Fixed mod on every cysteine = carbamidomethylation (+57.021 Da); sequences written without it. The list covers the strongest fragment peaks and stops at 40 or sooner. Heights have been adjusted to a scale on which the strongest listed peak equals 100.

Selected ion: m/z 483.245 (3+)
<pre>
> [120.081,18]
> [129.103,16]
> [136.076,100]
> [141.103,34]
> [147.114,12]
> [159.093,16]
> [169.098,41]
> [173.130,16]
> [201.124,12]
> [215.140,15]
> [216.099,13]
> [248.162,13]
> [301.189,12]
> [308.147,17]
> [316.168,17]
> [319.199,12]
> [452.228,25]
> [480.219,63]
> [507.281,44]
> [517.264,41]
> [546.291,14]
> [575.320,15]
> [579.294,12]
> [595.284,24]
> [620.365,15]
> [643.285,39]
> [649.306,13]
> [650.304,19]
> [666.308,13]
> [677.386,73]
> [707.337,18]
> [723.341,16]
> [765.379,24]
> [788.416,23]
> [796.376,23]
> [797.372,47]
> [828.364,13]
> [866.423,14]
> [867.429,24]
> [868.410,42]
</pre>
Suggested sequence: GHDGLYQGLSTATK - confident, 99%
Elemental formula: C62H98N18O22 | Share of listed intensity explained: 48% | From protein: T-cell surface glycoprotein CD3 zeta chain (CD247, P20963) | Protein positions: 137-150 | Measured neutral mass: 1446.713 Da
Peak identities:
immonium Y	136.076
y7	677.386
b5	480.219
y5	507.281
b6	643.285
a5	452.228
y8-17	788.416
y1-18	129.103
internal LS-28	173.130
y6	620.365
b8	828.364
y2	248.162
y1	147.114
internal LS	201.124
y3-18	301.189
y3	319.199

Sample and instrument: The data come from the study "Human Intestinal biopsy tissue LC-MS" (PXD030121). Organism of origin: Homo sapiens. Biopsy ground in liquid nitrogen, TCA/acetone precipitation, urea solubilisation, reduction/alkylation, trypsin digestion; EASY-nLC 1200 nanoflow LC, Orbitrap Exploris 480, label-free. Protease: trypsin. How were the spectra acquired? On Orbitrap Exploris 480, using HCD.